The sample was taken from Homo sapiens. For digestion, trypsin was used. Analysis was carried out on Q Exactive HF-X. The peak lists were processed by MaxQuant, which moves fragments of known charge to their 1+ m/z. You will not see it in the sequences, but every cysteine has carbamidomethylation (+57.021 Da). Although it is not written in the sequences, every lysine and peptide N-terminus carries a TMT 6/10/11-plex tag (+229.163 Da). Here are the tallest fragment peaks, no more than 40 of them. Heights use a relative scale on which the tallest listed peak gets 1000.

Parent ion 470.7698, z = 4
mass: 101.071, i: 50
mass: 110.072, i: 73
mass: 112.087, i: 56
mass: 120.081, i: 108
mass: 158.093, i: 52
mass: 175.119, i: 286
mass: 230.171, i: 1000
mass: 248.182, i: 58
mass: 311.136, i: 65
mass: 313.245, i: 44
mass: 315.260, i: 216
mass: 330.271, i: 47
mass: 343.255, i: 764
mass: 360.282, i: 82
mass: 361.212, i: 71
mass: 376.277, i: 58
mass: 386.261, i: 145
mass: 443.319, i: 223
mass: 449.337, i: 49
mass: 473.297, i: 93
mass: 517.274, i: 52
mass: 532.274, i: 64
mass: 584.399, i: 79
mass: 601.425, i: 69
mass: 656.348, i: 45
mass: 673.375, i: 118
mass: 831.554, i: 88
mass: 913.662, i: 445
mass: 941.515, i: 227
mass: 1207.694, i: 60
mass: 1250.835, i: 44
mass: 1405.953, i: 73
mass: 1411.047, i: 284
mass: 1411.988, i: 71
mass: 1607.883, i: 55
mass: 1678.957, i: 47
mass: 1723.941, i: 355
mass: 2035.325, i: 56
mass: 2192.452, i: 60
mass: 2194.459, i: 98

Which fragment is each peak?
Imm-R-NH3 112.087, Imm-F 120.081, y_1-NH3 158.093, y_1 175.119, cleaved tag 230.171, b_1 361.212, y_4 517.274, y_5-NH3 656.348, y_5 673.375, b_3 831.554, b_6 1207.694

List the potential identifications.
MIKNFDRENVR
P(correct): 0.99

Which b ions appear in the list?
b1, b3 and b6.

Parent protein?
Eukaryotic translation initiation factor 5B (EIF5B, O60841), residues 684 to 694.

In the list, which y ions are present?
y1, y4 and y5.

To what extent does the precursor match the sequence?
With a calculated m/z of 470.7699, the error comes to -0.2 ppm.